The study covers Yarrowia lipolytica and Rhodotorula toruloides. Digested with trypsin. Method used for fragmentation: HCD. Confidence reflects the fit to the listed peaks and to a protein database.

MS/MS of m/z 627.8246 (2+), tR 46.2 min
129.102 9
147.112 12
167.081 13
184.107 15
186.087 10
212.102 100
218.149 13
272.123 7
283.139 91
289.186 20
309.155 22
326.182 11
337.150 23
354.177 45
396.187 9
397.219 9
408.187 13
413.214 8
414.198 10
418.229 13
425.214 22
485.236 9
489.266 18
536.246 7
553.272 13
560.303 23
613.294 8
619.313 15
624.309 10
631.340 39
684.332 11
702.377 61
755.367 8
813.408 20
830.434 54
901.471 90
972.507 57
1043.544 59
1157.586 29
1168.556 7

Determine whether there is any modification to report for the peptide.
No reportable modification.

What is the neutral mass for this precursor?
1253.635 Da, found by subtracting 1.00728 from the m/z and multiplying the difference by 2.

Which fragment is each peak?
mz,ion
147.11,y1 +K
218.15,y2 +A
289.19,y3 +A
418.23,y4 +E
489.27,y5 +A
560.30,y6 +A
631.34,y7 +A
702.38,y8 +A
830.43,y9 +Q
901.47,y10 +A
972.51,y11 +A
1043.54,y12 +A
1157.59,y13 +N
212.10,b2 +PN
283.14,b3 +A
354.18,b4 +A
425.21,b5 +A
553.27,b6 +Q
624.31,b7 +A
129.10,y1-H2O
813.41,y9-NH3
337.15,b4-NH3
408.19,b5-NH3
536.25,b6-NH3
184.11,a2
326.18,a4
397.22,a5
619.31,precursor-NH3 2+
186.09,int NA
272.12,int AAE

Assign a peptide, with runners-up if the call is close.
PNAAAQAAAAEAAK, 99%

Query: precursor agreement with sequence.
Theory gives m/z 627.8255; the error is then -1.4 ppm.

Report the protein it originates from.
Eukaryotic translation initiation factor 3 subunit E (FGENESH: predicted gene_5.312, A0A0K3CI66, Rhodotorula toruloides), residues 286 to 299; number of other genes with the same peptide: 2.

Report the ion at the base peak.
It is b2 at m/z 212.102: the first 2 residues (PN), charge 1+.

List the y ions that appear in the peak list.
y1, y2, y3, y4, y5, y6, y7, y8, y9, y10, y11, y12 and y13.